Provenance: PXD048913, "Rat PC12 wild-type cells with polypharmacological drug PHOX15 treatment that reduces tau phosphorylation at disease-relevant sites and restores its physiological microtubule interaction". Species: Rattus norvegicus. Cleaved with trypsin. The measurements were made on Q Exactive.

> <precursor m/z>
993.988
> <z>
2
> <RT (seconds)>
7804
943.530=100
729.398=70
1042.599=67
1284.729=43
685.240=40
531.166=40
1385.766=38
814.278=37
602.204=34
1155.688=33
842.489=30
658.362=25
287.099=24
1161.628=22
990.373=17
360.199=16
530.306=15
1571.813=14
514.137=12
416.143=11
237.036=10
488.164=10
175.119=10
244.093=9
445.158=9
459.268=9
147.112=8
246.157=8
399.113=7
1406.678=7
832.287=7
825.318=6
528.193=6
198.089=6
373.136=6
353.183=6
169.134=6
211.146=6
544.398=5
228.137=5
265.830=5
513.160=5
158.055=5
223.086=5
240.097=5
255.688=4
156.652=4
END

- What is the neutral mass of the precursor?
  First m/z − 1.00728, then × 2: 1985.961 Da.

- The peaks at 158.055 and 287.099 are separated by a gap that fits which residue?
  Gap: 129.044 | Match: glutamate (E) | Residue mass: 129.043

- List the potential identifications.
  [Carbamyl]-NEEDATELVTLAQAVNAR (85%)

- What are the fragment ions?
  b1 at 158.055; y1 at 175.119; y2 at 246.157; b2 at 287.099; y3 at 360.199; b3-NH3 at 399.113; b3 at 416.143; int(EEDA) at 445.158; y4 at 459.268; b4-H2O at 513.160; b4-NH3 at 514.137; y5 at 530.306; b4 at 531.166; b5 at 602.204; y6 at 658.362; b6-H2O at 685.240; y7 at 729.398; b7-H2O at 814.278; b7 at 832.287; y8 at 842.489; y9 at 943.530; y10 at 1042.599; y11 at 1155.688; y12 at 1284.729; y13 at 1385.766; y15 at 1571.813

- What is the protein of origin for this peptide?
  Ubiquitin-like modifier-activating enzyme 1 (Uba1, Q5U300), residues 351 to 368.

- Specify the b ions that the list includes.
  b1, b2, b3, b4, b5 and b7.

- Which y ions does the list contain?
  y1, y2, y3, y4, y5, y6, y7, y8, y9, y10, y11, y12, y13 and y15.

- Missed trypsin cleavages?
  None were missed.